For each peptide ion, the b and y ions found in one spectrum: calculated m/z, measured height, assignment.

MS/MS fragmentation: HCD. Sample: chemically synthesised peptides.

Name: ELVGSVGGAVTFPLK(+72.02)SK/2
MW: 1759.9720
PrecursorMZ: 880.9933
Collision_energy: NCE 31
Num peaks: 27
147.113 15 y1
234.145 14 y2
243.134 68 b2
342.202 12 b3
399.224 15 b4
434.261 22 y3
486.256 13 b5
547.345 1 y4
642.346 4 b7
644.398 100 y5
710.396 1 y14++
759.930 1 y15++
770.404 2 b9
791.466 26 y6
816.472 6 y16++
869.473 1 b10
892.514 45 y7
970.520 2 b11
991.582 25 y8
1062.619 8 y9
1119.641 18 y10
1176.662 78 y11
1275.731 17 y12
1362.763 6 y13
1419.784 28 y14
1518.853 3 y15
1527.842 1 b15

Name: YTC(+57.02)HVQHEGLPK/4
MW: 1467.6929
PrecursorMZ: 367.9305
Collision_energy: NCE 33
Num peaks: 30
122.586 1 y2++
147.113 27 y1
244.166 100 y2
265.118 2 b2
272.160 1 y5++
303.171 1 y8+++
340.690 7 y6++
348.858 3 y9+++
352.484 1 b8+++
357.250 3 y3
371.491 1 b9+++
395.171 2 b6++
402.201 4 y10+++
404.719 1 y7++
414.271 14 y4
435.884 1 y11+++
454.253 3 y8++
463.701 3 b7++
522.783 9 y9++
528.222 2 b8++
543.314 11 y5
556.733 2 b9++
562.208 2 b4
602.798 2 y10++
661.276 3 b5
680.373 10 y6
789.335 3 b6
808.431 5 y7
907.500 5 y8
926.394 1 b7

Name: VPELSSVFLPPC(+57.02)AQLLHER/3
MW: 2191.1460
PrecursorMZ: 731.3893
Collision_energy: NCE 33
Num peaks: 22
175.119 33 y1
197.128 12 b2
304.162 6 y2
326.171 9 b3
439.255 6 b4
441.220 9 y3
513.761 7 y8++
554.305 12 y4
562.287 24 y9++
610.814 100 y10++
613.319 9 b6
667.389 4 y5
712.388 12 b7
740.890 53 y12++
795.447 12 y6
859.456 15 b8
866.484 11 y7
972.540 6 b9
1026.515 13 y8
1123.568 35 y9
1220.620 45 y10
1480.773 10 y12

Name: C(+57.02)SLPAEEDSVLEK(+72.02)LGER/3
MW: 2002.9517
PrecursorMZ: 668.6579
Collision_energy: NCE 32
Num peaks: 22
175.119 69 y1
181.095 9 y3++
248.070 2 b2
304.162 12 y2
337.695 1 y5++
361.183 86 y3
402.217 6 y6++
458.759 22 y7++
474.267 76 y4
551.809 3 y9++
609.322 2 y10++
674.383 40 y5
787.329 1 b7
803.426 100 y6
822.395 3 b14++
822.410 3 y14++
850.906 3 b15++
878.952 6 y15++
916.510 88 y7
1015.578 11 y8
1102.610 12 y9
1217.637 4 y10